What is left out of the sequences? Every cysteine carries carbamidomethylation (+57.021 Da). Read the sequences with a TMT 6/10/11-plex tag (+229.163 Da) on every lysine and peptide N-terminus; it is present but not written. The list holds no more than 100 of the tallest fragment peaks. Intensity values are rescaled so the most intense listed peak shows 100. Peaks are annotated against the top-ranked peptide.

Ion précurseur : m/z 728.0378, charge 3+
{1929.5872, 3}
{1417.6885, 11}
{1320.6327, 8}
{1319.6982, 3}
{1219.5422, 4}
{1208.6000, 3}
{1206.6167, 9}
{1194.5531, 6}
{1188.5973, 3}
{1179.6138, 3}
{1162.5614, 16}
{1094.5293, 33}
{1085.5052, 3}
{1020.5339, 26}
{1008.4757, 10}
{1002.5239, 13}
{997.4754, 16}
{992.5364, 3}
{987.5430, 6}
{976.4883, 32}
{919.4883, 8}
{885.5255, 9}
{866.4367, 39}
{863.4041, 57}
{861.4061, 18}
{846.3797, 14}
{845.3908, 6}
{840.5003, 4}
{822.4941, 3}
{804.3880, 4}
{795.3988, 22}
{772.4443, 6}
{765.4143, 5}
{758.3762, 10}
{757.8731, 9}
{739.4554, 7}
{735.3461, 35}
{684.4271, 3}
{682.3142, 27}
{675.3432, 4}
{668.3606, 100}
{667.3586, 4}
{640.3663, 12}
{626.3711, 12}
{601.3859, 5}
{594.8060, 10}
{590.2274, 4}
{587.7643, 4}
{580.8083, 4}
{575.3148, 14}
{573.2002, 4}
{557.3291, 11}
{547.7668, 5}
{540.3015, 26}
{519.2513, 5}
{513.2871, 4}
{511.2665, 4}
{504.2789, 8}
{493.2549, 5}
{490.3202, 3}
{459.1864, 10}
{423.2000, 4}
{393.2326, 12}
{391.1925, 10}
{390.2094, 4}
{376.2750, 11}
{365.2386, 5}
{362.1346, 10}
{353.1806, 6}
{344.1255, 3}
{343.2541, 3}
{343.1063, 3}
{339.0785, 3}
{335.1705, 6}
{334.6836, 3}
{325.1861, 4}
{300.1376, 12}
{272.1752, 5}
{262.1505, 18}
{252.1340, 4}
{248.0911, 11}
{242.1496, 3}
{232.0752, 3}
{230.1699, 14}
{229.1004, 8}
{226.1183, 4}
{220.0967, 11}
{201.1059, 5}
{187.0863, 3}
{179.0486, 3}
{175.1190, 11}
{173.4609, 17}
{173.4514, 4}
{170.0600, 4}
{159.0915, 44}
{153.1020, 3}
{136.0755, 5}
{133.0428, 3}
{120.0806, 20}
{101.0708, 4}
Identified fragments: 668.36 (b3+); 863.40 (y7+); 159.09 (immonium W); 735.35 (y6+); 976.49 (y8+); 1020.53 (b7+); 540.30 (b2+); 120.08 (immonium F); 262.15 (y2+); 1162.56 (y9+); 846.38 (y7-NH3+); 575.31 (y5+); 230.17 (intact tag); 1002.52 (b7-H2O+); 393.23 (b1+); 640.37 (a3+); 1417.69 (y12+); 175.12 (y1+); 758.38 (y13++ isotope); 391.19 (y3+); 757.87 (y13++); 1206.62 (b8+); 919.49 (b6+); 1320.63 (y11+); 504.28 (y4+); 353.18 (internal PPGT); 845.39 (y7-H2O+); 136.08 (immonium Y); 765.41 (b4+); 365.24 (a1+); 226.12 (internal QP); 423.20 (y7-H2O++); 101.07 (immonium Q); 252.13 (internal PPG); 1319.70 (b9+); 232.08 (internal CA); 992.54 (a7+); 242.15 (internal IQ); 1188.60 (b8-H2O+); 133.04 (immonium C(cam))
What it could be: {"YFQPPGTWIQCALESR": "near certain"}
PTMs: only the fixed ones | Chemical formula: C97[13C]4H149N24[15N]O27S | Explained intensity: 56% | Backbone bonds with an ion: 15 of 15 | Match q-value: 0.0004 | Protein: 60S ribosomal export protein NMD3 (NMD3, Q96D46) | Residues whose order the peaks leave open: none

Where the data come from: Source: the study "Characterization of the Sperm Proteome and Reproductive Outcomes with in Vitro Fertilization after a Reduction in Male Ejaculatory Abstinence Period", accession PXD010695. The sample under study is from Homo sapiens. Sample details: material: sperm from semen; clinical group: normal. The peptides result from digestion with trypsin. Acquired on Orbitrap Fusion with HCD.